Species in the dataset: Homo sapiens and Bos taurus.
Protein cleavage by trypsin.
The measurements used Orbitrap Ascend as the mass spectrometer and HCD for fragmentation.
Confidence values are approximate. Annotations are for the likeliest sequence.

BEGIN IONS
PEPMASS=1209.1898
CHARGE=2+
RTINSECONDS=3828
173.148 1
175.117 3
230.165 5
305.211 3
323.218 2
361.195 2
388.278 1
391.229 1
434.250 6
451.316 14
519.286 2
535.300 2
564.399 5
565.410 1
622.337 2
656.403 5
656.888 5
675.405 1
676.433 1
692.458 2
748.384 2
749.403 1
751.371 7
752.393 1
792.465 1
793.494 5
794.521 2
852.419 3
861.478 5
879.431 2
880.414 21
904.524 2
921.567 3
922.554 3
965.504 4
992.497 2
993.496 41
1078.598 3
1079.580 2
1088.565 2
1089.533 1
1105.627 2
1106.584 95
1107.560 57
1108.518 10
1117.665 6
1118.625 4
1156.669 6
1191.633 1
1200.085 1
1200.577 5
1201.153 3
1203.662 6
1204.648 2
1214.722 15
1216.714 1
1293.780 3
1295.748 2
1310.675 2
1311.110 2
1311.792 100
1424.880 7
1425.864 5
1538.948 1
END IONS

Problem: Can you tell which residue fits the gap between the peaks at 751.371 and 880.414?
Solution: The peaks are 129.043 apart, matching glutamate (E) with residue mass 129.043.

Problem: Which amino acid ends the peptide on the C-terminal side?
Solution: It is lysine (K).

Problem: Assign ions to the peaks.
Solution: y1 = 451.316, y2 = 564.399, y3 = 692.458, y4 = 793.494, y5 = 921.567, y7 = 1117.665, y8 = 1214.722, y9 = 1311.792, y9++ = 656.403, y10 = 1424.880, b1 = 434.250, b2 = 535.300, b3 = 622.337, b4 = 751.371, b5 = 880.414, b6 = 993.496, b7 = 1106.584, b8 = 1203.662, y5-NH3 = 904.524, y9-H2O = 1293.780, b7-H2O = 1088.565, a5 = 852.419, a6 = 965.504, internal PPPV = 391.229, internal PPPVQ = 519.286, whole tag = 305.211

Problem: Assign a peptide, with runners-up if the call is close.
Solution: [TMTpro]-ETSEELLPPPVQTQIK[TMTpro]
Certainty: firm

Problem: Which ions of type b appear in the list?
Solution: b1, b2, b3, b4, b5, b6, b7 and b8.